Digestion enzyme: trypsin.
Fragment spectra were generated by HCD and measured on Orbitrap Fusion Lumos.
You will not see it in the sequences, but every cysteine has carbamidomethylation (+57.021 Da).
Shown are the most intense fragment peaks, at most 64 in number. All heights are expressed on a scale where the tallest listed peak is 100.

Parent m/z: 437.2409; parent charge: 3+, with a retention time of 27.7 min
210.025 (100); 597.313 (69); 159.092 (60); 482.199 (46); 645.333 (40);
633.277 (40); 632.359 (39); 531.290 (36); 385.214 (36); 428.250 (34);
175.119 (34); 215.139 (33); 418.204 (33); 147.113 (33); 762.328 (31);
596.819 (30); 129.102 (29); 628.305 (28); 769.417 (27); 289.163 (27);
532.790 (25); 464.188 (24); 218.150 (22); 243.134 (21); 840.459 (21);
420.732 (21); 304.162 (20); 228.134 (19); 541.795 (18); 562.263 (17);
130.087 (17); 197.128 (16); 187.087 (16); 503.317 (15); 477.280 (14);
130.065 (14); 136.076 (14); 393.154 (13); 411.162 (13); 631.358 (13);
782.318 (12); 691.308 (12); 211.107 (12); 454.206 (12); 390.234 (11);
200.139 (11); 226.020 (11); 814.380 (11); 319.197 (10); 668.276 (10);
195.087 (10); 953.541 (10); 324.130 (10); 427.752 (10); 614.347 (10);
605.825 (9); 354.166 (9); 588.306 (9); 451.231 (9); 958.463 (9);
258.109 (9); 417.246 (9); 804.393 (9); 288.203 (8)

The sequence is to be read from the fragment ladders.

From precursor m/z 437.2409 and charge 3+, the neutral mass comes to 1308.701 Da.

Beginning at water plus a proton (19.018), read the y ions from the C-terminus:
y1 147.113: +128.095 = K
y2 218.150: +71.037 = A
y3 319.197: +101.047 = T
y4 390.234: +71.037 = A
y5 503.317: +113.083 = L/I
y6 632.359: +129.042 = E
y7 769.417: +137.058 = H
y8 840.459: +71.042 = A
y9 953.541: +113.082 = L/I
Interval from the last y ion to the full peptide (MH+): 356.17 = an unread stretch

From these steps alone: <356.17>LAHELATAK. L stands for leucine or isoleucine, which have the same mass.

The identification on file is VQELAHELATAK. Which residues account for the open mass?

Gap 356.17 -> VQE (356.170)
Calculated mass 1308.704 Da; observed 1308.701 Da.

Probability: 99%
Fragment annotation: 597.313 = y11-17^2; 632.359 = y6; 385.214 = y7^2; 147.113 = y1; 596.819 = y11-18^2; 129.102 = y1-18; 769.417 = y7; 532.790 = y10-18^2; 218.150 = y2; 840.459 = y8; 420.732 = y8^2; 228.134 = b2; 541.795 = y10^2; 130.087 = y1-17; 503.317 = y5; 477.280 = y9^2; 211.107 = b2-17; 390.234 = y4; 200.139 = a2; 319.197 = y3; 953.541 = y9; 614.347 = y6-18; 605.825 = y11^2; 451.231 = internal ELAH
Likely also present: HGESAWNLENR (3+, m/z 438.20): 175.119 = y1; 195.087 = b2; 289.163 = y2; 324.130 = b3; 411.162 = b4; 418.204 = y3; 482.199 = b5; 531.290 = y4; 645.333 = y5; 668.276 = b6; 782.318 = b7